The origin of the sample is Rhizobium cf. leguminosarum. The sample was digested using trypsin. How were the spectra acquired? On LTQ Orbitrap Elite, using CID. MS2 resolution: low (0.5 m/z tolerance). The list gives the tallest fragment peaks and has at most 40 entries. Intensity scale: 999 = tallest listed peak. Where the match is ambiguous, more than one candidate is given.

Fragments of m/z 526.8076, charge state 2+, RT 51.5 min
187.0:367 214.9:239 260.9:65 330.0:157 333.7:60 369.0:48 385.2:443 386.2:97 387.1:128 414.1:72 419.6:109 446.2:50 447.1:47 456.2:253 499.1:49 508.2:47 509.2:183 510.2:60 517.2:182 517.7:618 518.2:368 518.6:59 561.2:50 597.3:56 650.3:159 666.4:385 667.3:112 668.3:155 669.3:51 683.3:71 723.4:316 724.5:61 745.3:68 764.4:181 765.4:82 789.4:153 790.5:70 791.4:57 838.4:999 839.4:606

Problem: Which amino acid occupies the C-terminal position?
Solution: R, that is, arginine.

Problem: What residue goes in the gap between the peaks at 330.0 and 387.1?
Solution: Peak-to-peak difference 57.1; matches glycine (G), residue mass 57.0.

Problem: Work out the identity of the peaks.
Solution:
385.2	y3
456.2	y4
666.4	y6
333.7	y6 2+
723.4	y7
838.4	y8
419.6	y8 2+
214.9	b2
330.0	b3
387.1	b4
597.3	b6
668.3	b7
369.0	b4-H2O
650.3	b7-H2O
187.0	a2
517.7	precursor-H2O 2+
386.2	y3 iso1
667.3	y6 iso1
669.3	b7 iso1
724.5	y7 iso1
839.4	y8 iso1

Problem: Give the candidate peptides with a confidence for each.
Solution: TLDGPLAPIR (99%)

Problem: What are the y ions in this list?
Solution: y3, y4, y6, y7 and y8.

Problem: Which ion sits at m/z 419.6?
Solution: m/z 419.6 represents y8 2+, namely the last 8 residues (DGPLAPIR), charge 2+.

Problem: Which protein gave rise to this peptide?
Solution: Rrf2 family protein (DLJ82_2021, A0A2Z4YEC6, Rhizobium leguminosarum), residues 105 to 114 (not unique: other genes encoding it, 17).

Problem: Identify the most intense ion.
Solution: The peak at m/z 838.4 comes from y8, that is, the last 8 residues (DGPLAPIR), charge 1+.